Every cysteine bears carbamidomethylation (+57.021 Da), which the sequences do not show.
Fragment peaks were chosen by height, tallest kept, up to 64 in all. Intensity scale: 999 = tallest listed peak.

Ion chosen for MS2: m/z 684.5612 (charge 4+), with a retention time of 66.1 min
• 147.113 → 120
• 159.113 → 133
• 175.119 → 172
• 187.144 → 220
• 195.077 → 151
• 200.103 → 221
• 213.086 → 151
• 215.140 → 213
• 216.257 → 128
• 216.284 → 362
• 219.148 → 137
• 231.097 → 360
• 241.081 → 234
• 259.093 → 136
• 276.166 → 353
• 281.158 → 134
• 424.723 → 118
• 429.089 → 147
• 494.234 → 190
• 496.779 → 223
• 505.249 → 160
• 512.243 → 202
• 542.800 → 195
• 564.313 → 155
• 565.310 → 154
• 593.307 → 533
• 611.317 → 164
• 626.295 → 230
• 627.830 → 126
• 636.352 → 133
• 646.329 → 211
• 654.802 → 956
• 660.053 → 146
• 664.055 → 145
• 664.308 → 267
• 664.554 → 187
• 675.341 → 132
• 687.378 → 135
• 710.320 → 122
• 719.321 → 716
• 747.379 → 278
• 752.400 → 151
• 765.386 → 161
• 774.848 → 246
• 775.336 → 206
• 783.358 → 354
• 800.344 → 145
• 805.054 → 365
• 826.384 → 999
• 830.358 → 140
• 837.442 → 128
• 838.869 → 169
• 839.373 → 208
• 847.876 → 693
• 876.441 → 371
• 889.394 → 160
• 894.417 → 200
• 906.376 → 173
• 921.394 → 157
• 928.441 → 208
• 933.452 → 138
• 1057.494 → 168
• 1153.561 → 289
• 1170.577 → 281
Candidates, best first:
1) EEPRVPWM[Oxidation]EQEGPEYWDRETR	99%
Modified residues: oxidation on M8; Elemental formula: C119H171N33O40S; Precursor error: +2.7 ppm; Backbone bonds with an ion: 12 of 20; Measured neutral mass: 2734.216 Da; Order not shown by the fragments: P3-R4, P6-W7, P13-D17, R18-E19
Peak identities:
  826.384 y19+++
  654.802 y10++
  719.321 y11++
  847.876 y13++
  593.307 b5-H2O+
  876.441 b7-H2O+
  231.097 a2+
  783.358 y12++
  276.166 y2+
  774.848 y12-NH3++
  241.081 b2-H2O+
  626.295 y9++
  839.373 y13-NH3++
  512.243 b4+
  494.234 b4-H2O+
  175.119 y1+
  838.869 y13-H2O++
  611.317 b5+
  889.394 y14-CH4SO++
  921.394 y14++
  259.093 b2+
  281.158 y4++
  710.320 y11-H2O++

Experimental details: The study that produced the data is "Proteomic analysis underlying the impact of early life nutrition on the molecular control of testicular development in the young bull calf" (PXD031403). Derived from Bos taurus. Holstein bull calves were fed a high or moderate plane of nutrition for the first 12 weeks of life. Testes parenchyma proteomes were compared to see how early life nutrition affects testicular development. Conditions of this sample: material: testes parenchyma. The peptides come from proteins digested with trypsin. The instrument was Q Exactive, and the fragmentation method was HCD.